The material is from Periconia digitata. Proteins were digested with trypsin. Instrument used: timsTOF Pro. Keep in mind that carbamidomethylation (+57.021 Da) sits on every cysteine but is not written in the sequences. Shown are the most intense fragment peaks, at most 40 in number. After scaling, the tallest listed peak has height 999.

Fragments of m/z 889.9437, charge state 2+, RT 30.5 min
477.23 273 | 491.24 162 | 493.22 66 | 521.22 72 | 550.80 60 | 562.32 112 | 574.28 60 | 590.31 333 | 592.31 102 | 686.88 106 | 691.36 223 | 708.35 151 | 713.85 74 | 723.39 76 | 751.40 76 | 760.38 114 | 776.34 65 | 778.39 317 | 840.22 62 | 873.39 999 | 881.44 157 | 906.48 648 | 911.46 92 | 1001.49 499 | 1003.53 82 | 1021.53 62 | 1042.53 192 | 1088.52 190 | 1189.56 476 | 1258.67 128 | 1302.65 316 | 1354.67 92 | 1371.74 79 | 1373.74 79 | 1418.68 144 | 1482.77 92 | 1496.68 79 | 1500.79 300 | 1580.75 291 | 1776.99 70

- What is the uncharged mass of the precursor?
  The expression (m/z − 1.00728) × 2 evaluates to 1777.873 Da.

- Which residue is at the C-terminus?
  Residue: glutamate (E).

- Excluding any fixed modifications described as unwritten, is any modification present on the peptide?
  The answer is no.

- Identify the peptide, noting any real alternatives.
  1. VVYDITSKPPGTIEME (prob. 99%)

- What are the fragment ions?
  477.23 -> b(4), 493.22 -> internal YDIT, 521.22 -> y(4), 550.80 -> b(10)++, 562.32 -> a(5), 590.31 -> b(5), 691.36 -> b(6), 760.38 -> b(7)-H2O, 776.34 -> y(7), 778.39 -> b(7), 873.39 -> y(8), 881.44 -> prec-NH3++, 906.48 -> b(8), 1001.49 -> y(9), 1003.53 -> b(9), 1088.52 -> y(10), 1189.56 -> y(11), 1258.67 -> b(12), 1302.65 -> y(12), 1371.74 -> b(13), 1482.77 -> b(14)-H2O, 1500.79 -> b(14), 1580.75 -> y(14)

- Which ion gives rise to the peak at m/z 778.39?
  Ion: b(7). m/z: 778.39. Corresponds to the first 7 residues (VVYDITS), charge 1+.

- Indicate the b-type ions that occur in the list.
  b4, b5, b6, b7, b8, b9, b10, b12, b13 and b14.